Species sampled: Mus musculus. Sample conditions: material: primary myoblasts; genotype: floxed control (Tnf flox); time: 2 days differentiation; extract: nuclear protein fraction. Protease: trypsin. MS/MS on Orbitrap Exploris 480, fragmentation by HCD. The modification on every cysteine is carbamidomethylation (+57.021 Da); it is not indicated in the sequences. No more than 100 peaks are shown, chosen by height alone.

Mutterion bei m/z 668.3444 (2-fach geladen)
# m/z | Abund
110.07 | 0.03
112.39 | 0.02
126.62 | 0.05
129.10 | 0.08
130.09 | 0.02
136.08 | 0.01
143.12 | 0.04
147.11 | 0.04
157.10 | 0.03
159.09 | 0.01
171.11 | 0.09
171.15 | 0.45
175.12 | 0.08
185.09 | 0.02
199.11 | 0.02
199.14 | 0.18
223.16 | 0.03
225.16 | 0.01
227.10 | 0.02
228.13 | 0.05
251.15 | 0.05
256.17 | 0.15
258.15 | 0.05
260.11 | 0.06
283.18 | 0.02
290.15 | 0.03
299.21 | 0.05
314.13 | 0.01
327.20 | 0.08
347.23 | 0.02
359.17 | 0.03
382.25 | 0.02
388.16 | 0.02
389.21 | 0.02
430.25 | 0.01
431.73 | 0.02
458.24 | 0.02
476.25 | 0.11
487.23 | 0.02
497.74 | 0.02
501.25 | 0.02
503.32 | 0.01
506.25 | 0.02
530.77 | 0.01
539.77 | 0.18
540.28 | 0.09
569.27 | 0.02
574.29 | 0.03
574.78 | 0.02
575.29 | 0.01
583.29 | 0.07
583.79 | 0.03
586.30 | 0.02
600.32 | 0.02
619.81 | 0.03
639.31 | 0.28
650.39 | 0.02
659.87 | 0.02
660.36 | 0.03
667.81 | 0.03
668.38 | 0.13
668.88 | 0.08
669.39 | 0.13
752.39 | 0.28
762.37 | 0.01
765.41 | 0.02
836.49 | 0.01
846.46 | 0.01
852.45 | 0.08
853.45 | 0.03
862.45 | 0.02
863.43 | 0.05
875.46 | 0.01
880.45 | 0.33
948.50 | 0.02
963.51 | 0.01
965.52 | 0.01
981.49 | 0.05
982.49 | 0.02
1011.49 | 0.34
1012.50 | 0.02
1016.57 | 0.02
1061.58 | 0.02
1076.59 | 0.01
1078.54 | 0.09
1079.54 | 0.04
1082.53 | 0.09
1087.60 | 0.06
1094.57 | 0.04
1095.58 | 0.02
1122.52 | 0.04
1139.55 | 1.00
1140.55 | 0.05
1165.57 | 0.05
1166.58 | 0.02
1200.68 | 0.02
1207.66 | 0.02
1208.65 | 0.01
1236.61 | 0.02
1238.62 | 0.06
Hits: {"VASPESDFGVSLK": "99%"}
Modified residues: none | Cleavages seen: 10 of 12 | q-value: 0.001 | Specificity: one end was not made by the enzyme | Order not shown by the fragments: G9-V10, S11-L12
Fragment matches:
mz,ion
147.11,y1
347.23,y3
503.32,y5
650.39,y6
765.41,y7
852.45,y8
981.49,y9
1078.54,y10
539.77,y10²⁺
1165.57,y11
583.29,y11²⁺
1236.61,y12
171.11,b2
258.15,b3
129.10,y1-H2O
130.09,y1-NH3
530.77,y10-H2O²⁺
574.29,y11-H2O²⁺
143.12,a2
540.28,y10²⁺ M+1
574.78,y11-H2O²⁺ M+1
583.79,y11²⁺ M+1
853.45,y8 M+1
982.49,y9 M+1
1079.54,y10 M+1
1166.58,y11 M+1